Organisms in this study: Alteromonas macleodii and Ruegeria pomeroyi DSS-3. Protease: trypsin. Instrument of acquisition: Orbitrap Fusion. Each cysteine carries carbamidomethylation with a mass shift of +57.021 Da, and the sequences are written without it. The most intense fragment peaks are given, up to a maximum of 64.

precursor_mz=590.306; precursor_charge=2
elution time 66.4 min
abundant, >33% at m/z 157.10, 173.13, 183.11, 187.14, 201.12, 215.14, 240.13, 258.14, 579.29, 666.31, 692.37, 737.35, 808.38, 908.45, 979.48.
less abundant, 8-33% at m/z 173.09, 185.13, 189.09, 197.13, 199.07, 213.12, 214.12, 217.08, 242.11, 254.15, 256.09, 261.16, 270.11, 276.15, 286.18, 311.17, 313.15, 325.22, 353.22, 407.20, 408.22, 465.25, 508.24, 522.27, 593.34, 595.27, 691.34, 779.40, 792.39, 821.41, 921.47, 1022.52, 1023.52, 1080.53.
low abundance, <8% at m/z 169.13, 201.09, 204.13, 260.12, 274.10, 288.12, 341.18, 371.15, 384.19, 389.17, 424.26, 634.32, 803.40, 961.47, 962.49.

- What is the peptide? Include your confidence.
  VTASEIGGGFGGK (confidence 0.99)

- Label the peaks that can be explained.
  y7 579.29, b2-H2O 183.11, y11 979.48, y8 692.37, y10 908.45, b2 201.12, a2 173.13, b3-H2O 254.15, y3 261.16, y6 522.27, y9 821.41, y12 1080.53, y5 465.25, TAS-H2O internal 242.11, y4 408.22, ASE-H2O internal 270.11, y2 204.13, TAS internal 260.12, y9-H2O 803.40, ASE internal 288.12, y11-H2O 961.47, TASE internal 389.17, b4-H2O 341.18
Probable co-eluting peptide: GVTLAAASTMEK (2+, m/z 589.81): b2 157.10, b3 258.14, y2 276.15, y3 407.20, y4 508.24, y5 595.27, y6 666.31, y7 737.35, y8 808.38, y9 921.47, y10 1022.52